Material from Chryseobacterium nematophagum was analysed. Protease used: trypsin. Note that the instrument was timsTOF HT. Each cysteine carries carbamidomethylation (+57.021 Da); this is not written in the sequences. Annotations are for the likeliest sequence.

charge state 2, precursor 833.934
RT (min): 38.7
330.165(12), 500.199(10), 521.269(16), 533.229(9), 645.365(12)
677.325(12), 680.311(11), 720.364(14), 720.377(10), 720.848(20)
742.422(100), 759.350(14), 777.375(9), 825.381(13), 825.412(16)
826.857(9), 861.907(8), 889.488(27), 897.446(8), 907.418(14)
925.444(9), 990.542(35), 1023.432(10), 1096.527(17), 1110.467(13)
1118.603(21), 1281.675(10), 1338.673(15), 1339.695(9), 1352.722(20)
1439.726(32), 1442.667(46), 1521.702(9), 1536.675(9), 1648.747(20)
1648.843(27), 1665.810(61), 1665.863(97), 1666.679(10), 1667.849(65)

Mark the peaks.
645.37 (y6), 742.42 (y7 +P), 889.49 (y8 +F), 990.54 (y9 +T), 1118.60 (y10 +Q), 1281.68 (y11 +Y), 1338.67 (y12 +G), 1439.73 (y13 +T), 720.36 (y13 2+), 677.33 (b6), 925.44 (b8 +TF), 907.42 (b8-H2O), 897.45 (a8), 825.41 (precursor-NH3 2+)

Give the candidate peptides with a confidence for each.
NITGYQTFPATIQGR
Posterior probability: 0.99

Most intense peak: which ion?
The peak at m/z 742.422 is assigned to y7, which represents the last 7 residues (PATIQGR), charge 1+.